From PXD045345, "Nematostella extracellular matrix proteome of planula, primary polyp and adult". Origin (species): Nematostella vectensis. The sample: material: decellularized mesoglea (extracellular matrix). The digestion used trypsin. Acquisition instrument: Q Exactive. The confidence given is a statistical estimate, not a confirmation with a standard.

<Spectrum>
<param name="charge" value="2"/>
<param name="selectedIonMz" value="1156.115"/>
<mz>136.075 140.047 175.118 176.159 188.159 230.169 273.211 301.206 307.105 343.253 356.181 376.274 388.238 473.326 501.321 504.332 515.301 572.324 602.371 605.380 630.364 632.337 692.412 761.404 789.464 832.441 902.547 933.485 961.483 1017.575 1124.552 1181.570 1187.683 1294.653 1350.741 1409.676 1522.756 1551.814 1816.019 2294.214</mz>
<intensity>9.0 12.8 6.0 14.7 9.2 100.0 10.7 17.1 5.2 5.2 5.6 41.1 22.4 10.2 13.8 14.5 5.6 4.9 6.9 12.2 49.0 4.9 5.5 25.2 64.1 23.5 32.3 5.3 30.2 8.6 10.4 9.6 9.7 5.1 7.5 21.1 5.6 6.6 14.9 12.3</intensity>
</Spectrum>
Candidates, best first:
* [TMT6plex]-ASLEMAEYGLDLPSTQK[TMT6plex] (99%)
Calculated mass: 2310.2183 Da
Share of listed intensity explained: 84%
Cleavages seen: 16 of 16
Protein's organism: Nematostella vectensis
Residues the ladder does not order: none
Peaks accounted for: 136.075 immonium Y; 230.169 tag ion; 273.211 a(1); 301.206 b(1); 376.274 y(1); 388.238 b(2); 473.326 a(3); 501.321 b(3); 504.332 y(2); 602.371 a(4); 605.380 y(3); 630.364 b(4); 692.412 y(4); 761.404 b(5); 789.464 y(5); 832.441 b(6); 902.547 y(6); 933.485 a(7); 961.483 b(7); 1017.575 y(7); 1124.552 b(8); 1181.570 b(9); 1187.683 y(9); 1294.653 b(10); 1350.741 y(10); 1409.676 b(11); 1522.756 b(12)